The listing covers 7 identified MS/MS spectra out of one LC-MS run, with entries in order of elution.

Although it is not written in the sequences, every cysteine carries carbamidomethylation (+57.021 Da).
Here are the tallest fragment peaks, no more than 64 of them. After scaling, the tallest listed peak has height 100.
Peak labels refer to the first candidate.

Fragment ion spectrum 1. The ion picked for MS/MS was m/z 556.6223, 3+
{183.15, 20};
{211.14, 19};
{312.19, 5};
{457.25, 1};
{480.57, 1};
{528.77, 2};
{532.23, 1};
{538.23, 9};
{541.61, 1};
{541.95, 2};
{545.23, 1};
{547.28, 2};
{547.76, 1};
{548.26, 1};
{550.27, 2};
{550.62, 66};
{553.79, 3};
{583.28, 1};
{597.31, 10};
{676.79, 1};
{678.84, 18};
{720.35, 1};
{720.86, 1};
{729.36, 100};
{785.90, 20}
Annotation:
mz,ion
553.79,y9++
597.31,y10++ +S
678.84,y11++ +Y
729.36,y12++ +T
785.90,y13++ +L
211.14,b2 +PL
312.19,b3 +T
583.28,b10++
720.35,y12-H2O++
720.86,y12-NH3++
457.25,b4-H2O
183.15,a2
550.62,prec-H2O+++
Sequence: PLTYSTRMSQTVQR (0.90)
Chemical formula: C70H118N22O23S
Theoretical neutral mass: 1666.8461 Da
Backbone bonds with an ion: 6 of 13
Order not fixed by the main ion series: T6-Q10, T11-R14

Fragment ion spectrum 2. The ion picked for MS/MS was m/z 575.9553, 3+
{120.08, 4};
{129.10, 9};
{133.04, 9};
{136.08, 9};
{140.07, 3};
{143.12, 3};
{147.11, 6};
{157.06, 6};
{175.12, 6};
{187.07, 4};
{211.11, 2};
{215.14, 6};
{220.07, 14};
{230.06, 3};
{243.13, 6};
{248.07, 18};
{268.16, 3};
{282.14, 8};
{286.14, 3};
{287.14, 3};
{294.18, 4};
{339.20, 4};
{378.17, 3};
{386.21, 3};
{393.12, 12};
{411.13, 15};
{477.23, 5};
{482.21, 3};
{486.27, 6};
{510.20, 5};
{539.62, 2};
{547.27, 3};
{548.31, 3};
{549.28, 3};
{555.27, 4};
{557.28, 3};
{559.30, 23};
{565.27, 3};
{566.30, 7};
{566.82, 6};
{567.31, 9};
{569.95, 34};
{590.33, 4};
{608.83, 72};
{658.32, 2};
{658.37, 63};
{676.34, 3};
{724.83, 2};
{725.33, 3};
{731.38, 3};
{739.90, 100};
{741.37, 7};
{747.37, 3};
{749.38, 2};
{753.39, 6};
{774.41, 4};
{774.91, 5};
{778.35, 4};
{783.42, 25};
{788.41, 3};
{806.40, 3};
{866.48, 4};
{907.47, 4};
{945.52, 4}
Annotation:
mz,ion
175.12,y1 +R
559.30,y9++
608.83,y10++ +V
658.37,y11++ +V
739.90,y12++ +Y
783.42,y13++ +S
248.07,b2 +CS
411.13,b3 +Y
510.20,b4 +V
731.38,y12-NH3++
774.41,y13-H2O++
230.06,b2-H2O
393.12,b3-H2O
133.04,a1
220.07,a2
482.21,a4
569.95,prec-H2O+++
136.08,imm Y
774.91,y13-H2O++ isotope
Sequence: CSYVVNQAILSCRR (0.90)
Chemical formula: C71H120N24O22S2
Theoretical neutral mass: 1724.8450 Da
Backbone bonds with an ion: 6 of 13
Order not fixed by the main ion series: N6-R13

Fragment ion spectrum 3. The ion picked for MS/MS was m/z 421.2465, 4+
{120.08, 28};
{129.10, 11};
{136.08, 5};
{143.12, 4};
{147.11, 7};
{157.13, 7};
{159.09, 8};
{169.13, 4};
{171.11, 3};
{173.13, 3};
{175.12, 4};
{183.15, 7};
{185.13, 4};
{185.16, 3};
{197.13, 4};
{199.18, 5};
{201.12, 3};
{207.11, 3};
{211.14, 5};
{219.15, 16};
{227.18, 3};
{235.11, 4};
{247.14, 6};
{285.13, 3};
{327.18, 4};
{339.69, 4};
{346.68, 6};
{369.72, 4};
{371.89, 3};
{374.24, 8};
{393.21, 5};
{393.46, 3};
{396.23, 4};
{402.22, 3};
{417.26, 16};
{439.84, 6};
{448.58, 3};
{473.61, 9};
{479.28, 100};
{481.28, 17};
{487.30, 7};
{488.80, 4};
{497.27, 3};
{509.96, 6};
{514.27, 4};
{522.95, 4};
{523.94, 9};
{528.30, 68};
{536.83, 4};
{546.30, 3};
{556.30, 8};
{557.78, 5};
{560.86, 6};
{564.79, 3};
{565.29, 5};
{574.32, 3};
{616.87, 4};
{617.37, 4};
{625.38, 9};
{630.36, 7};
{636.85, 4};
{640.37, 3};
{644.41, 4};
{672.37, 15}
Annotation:
mz,ion
175.12,y1 +R
560.86,y10++
374.24,y10+++
625.38,y11++ +E
417.26,y11+++
479.28,y12+++ +W
528.30,y13+++ +F
247.14,b2 +VF
616.87,y11-NH3++
219.15,a2
169.13,PV-CO internal
197.13,PV internal
120.08,imm F
159.09,imm W
617.37,y11-NH3++ isotope
Sequence: VFWEGAPRPVRLVR (0.90)
Chemical formula: C79H124N24O17
Theoretical neutral mass: 1680.9576 Da
Backbone bonds with an ion: 5 of 13
Order not fixed by the main ion series: G5-V13

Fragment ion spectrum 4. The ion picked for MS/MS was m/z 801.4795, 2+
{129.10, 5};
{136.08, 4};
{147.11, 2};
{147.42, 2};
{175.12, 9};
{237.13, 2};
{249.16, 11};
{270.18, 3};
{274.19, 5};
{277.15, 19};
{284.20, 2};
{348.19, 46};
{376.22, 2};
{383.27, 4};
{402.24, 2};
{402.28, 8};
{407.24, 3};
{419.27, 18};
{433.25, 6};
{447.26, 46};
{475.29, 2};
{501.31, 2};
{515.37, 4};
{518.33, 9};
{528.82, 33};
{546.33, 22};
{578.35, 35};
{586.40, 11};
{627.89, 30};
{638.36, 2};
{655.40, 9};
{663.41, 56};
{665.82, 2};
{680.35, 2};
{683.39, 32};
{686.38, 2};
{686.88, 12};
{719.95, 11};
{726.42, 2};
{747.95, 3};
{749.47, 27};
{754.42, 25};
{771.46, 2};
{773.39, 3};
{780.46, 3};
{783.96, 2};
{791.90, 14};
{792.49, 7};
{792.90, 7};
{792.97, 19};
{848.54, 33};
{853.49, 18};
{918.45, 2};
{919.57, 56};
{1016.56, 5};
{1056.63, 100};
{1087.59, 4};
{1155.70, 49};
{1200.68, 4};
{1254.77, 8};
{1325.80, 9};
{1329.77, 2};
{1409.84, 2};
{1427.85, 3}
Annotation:
mz,ion
175.12,y1 +R
274.19,y2 +V
402.28,y3 +K
515.37,y4 +L
586.40,y5 +A
749.47,y6 +Y
848.54,y7 +V
919.57,y8 +A
1056.63,y9 +H
528.82,y9++
1155.70,y10 +V
578.35,y10++
1254.77,y11 +V
627.89,y11++
1325.80,y12 +A
663.41,y12++
719.95,y13++ +L
277.15,b2 +YL
348.19,b3 +A
447.26,b4 +V
546.33,b5 +V
683.39,b6 +H
754.42,b7 +A
853.49,b8 +V
1016.56,b9 +Y
1087.59,b10 +A
1200.68,b11 +L
1427.85,b13 +KV
1409.84,b13-H2O
249.16,a2
419.27,a4
518.33,a5
726.42,a7
792.97,prec-NH3++
237.13,VH internal
270.18,AVV internal
284.20,LAV internal
383.27,LAVV internal
407.24,AVVH internal
136.08,imm Y
Sequence: YLAVVHAVYALKVR (0.99)
Chemical formula: C77H124N20O17
Theoretical neutral mass: 1600.9453 Da
Backbone bonds with an ion: 13 of 13
Order not fixed by the main ion series: none

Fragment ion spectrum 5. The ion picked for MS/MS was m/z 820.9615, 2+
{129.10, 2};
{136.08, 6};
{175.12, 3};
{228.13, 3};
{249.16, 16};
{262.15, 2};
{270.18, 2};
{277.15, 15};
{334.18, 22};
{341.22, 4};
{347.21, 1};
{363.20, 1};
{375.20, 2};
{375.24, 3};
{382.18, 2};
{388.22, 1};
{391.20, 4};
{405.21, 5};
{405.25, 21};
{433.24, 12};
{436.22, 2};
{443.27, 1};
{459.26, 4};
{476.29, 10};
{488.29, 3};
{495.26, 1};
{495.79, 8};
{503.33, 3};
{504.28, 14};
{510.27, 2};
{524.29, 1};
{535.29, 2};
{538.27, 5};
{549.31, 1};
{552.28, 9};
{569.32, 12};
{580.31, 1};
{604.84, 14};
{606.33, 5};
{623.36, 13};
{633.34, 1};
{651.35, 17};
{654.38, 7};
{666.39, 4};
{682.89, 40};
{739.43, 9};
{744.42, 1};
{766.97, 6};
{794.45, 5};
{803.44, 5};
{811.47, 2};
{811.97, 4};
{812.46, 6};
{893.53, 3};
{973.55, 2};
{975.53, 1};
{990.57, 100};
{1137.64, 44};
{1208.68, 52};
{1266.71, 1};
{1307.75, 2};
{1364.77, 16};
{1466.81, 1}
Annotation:
mz,ion
175.12,y1 +R
262.15,y2 +S
375.24,y3 +L
503.33,y4 +K
666.39,y5 +Y
794.45,y6 +Q
893.53,y7 +V
990.57,y8 +P
495.79,y8++
1137.64,y9 +F
569.32,y9++
1208.68,y10 +A
604.84,y10++
1307.75,y11 +V
654.38,y11++
1364.77,y12 +G
682.89,y12++
739.43,y13++ +L
277.15,b2 +YL
334.18,b3 +G
433.24,b4 +V
504.28,b5 +A
651.35,b6 +F
975.53,b9 +PVQ
1466.81,b13
973.55,y8-NH3
633.34,b6-H2O
249.16,a2
405.25,a4
476.29,a5
623.36,a6
812.46,prec-NH3++
228.13,VQ internal
270.18,LGV internal
341.22,LGVA internal
375.20,GVAF internal
391.20,VQY internal
136.08,imm Y
Sequence: YLGVAFPVQYKLSR (0.99)
Chemical formula: C79H121N19O19
Theoretical neutral mass: 1639.9086 Da
Backbone bonds with an ion: 13 of 13
Order not fixed by the main ion series: none

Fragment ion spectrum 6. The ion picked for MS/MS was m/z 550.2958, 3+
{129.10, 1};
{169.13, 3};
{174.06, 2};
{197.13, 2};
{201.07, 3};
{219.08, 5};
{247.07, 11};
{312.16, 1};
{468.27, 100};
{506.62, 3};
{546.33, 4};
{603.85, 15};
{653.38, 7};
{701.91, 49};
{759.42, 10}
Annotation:
mz,ion
546.33,y9++
603.85,y10++ +D
653.38,y11++ +V
701.91,y12++ +P
468.27,y12+++
759.42,y13++ +D
506.62,y13+++
247.07,b2 +MD
219.08,a2
169.13,PV-CO internal
197.13,PV internal
312.16,DPV internal
Sequence: MDPVDGTQLLKYIR (0.90)
Chemical formula: C73H121N19O22S
Theoretical neutral mass: 1647.8654 Da
Backbone bonds with an ion: 5 of 13
Order not fixed by the main ion series: G6-R14

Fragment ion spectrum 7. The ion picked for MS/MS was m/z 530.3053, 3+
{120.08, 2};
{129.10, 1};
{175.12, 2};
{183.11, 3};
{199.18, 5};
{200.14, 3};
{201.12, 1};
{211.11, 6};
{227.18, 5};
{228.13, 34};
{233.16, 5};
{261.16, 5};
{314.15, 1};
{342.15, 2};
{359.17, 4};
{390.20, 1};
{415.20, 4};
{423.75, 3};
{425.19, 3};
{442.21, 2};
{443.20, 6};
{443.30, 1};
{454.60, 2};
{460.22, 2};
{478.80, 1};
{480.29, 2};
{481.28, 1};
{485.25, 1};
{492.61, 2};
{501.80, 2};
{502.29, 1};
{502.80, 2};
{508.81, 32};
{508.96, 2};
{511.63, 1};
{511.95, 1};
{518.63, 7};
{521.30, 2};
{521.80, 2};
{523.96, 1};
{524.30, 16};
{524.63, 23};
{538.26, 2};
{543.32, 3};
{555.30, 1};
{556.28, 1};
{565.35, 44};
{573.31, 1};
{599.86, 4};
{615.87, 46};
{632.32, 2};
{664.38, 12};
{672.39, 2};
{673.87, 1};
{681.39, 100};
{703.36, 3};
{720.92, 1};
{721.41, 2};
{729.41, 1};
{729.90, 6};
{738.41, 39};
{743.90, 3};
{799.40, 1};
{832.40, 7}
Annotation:
mz,ion
175.12,y1 +R
423.75,y7++
480.29,y8++ +L
508.81,y9++ +G
565.35,y10++ +L
615.87,y11++ +T
681.39,y12++ +M
454.60,y12+++
738.41,y13++ +N
492.61,y13+++
228.13,b2 +LN
359.17,b3 +M
460.22,b4 +T
573.31,b5 +L
672.39,y12-H2O++
729.41,y13-H2O++
729.90,y13-NH3++
211.11,b2-NH3
342.15,b3-NH3
442.21,b4-H2O
443.20,b4-NH3
555.30,b5-H2O
556.28,b5-NH3
200.14,a2
524.30,prec-H2O+++
524.63,prec-NH3+++
199.18,IL-CO internal
227.18,IL internal
Sequence: LNMTLGLMRGTILR (0.99)
Chemical formula: C68H125N21O18S2
Theoretical neutral mass: 1587.8953 Da
Backbone bonds with an ion: 8 of 13
Order not fixed by the main ion series: M8-L13

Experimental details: Conditions of this sample: run type: standard. Ions fragmented via HCD. No biological sample was used; the peptides were synthesised.